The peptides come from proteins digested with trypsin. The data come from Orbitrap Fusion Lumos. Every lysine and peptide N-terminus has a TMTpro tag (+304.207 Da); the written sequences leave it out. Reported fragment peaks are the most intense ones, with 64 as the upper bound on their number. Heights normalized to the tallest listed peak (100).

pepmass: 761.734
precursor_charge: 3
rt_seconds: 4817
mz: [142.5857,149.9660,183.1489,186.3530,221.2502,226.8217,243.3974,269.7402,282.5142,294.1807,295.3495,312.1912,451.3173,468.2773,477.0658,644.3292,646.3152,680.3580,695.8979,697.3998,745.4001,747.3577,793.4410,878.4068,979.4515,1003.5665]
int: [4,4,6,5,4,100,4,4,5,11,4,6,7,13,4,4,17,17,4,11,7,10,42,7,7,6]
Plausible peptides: {"YPDLPITVTTMTPTGSER": "highly likely, 90%"}
PTMs: only the fixed ones
Molecular formula: C94[13C]7H164N22[15N]2O33S
Calculated mass: 2282.1789 Da
Matched intensity: 42%
Cleavages seen: 7 of 17
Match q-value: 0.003
Order not shown by the fragments: P2-D3, P5-T9, P13-R18
Fragment ions: 294.1807 (int(PIT-H2O)); 312.1912 (int(PIT)); 468.2773 (b(1)); 646.3152 (y(6)); 680.3580 (b(3)); 747.3577 (y(7)); 793.4410 (b(4)); 878.4068 (y(8)); 979.4515 (y(9))